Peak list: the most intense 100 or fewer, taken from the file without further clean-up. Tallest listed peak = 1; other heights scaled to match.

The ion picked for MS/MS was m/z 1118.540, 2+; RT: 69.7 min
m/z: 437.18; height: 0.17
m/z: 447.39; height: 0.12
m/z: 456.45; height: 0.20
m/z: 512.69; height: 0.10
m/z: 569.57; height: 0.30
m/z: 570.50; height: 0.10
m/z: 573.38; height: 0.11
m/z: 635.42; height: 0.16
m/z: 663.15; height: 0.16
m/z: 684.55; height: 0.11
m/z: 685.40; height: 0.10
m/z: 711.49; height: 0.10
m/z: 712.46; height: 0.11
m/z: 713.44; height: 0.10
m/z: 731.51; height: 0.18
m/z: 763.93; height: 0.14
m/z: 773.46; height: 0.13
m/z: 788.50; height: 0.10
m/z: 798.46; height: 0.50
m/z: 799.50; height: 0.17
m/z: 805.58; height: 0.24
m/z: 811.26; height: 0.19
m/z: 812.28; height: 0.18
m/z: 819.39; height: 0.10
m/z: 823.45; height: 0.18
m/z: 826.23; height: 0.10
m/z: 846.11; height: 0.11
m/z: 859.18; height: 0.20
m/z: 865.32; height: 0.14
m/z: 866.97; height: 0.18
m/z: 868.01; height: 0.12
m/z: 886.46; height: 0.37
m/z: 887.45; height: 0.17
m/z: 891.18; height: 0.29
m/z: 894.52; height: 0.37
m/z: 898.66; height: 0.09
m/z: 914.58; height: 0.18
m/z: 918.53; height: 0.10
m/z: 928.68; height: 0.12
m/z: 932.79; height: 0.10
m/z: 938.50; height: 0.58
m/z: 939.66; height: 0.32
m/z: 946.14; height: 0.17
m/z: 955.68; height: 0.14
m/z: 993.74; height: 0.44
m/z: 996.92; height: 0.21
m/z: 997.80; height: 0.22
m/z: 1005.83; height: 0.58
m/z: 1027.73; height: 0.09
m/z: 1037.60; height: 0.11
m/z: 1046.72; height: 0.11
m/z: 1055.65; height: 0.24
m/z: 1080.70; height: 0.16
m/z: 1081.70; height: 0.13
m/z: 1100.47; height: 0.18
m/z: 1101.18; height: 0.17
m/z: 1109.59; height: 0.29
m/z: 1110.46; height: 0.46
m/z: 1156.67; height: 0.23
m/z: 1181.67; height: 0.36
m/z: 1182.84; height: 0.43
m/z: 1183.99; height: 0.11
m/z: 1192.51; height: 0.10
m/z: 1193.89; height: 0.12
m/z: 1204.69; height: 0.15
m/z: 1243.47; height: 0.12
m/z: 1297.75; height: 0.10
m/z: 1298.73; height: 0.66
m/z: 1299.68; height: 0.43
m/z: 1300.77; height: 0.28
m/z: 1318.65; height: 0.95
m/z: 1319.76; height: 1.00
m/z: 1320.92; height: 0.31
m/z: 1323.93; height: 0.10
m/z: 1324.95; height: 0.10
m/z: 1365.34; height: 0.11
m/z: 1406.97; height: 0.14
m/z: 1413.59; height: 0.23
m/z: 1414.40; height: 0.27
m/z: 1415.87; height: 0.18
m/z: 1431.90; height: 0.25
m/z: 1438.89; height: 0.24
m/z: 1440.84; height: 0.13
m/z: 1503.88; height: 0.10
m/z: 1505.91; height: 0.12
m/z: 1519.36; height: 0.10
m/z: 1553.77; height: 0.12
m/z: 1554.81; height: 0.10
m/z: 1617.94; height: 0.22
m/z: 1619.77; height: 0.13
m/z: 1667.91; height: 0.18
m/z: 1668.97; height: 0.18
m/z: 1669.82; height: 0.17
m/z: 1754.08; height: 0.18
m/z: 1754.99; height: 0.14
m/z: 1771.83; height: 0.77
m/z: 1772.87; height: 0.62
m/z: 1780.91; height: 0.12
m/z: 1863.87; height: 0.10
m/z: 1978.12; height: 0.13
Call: GDAEFVDAIHTSVYGMGTPIR 99%
Modified residues: none
Chemical formula: C98H150N26O32S
Theoretical neutral mass: 2235.0630 Da
Explained intensity: 24%
Cleavages seen: 10 of 20
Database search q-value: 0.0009
Protein's organism: Drosophila melanogaster
Observed mass: 2235.065 Da
Residues the ladder does not order: G1-E4, D7-A8, G15-R21
Interpreted peaks:
| m/z | ion |
|---|---|
| 731.51 | y7 |
| 894.52 | y8 +Y |
| 993.74 | y9 +V |
| 1080.70 | y10 +S |
| 1181.67 | y11 +T |
| 1318.65 | y12 +H |
| 1431.90 | y13 +I |
| 1617.94 | y15 +DA |
| 859.18 | y16++ +V |
| 1863.87 | y17 +F |
| 932.79 | y17++ |
| 805.58 | b8 |
| 918.53 | b9 +I |
| 1055.65 | b10 +H |
| 1156.67 | b11 +T |
| 1243.47 | b12 +S |
| 1505.91 | b14 +VY |
| 1037.60 | b10-H2O |
| 1109.59 | precursor-H2O++ |
| 1110.46 | precursor-NH3++ |
| 1081.70 | y10 M+1 |

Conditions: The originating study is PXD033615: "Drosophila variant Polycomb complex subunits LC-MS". The analysed material came from Drosophila melanogaster. Formaldehyde-crosslinked nuclear extracts from 12-24 h embryos; tandem IgG and streptavidin affinity purification of tagged baits; on-bead trypsin digestion; C18 StageTip desalting; LC-MS/MS on Orbitrap Velos Pro, Elite or Exploris 480. Sample details: material: embryo nuclear extract; time: 12 to 24 h embryos; treatment: bait Ez and jing (split-tag); genotype: split-tag transgenic line; method: split-tag affinity purification. The proteins had been digested by trypsin. Tandem mass spectra were obtained by CID. Fragment tolerance: 0.5 m/z.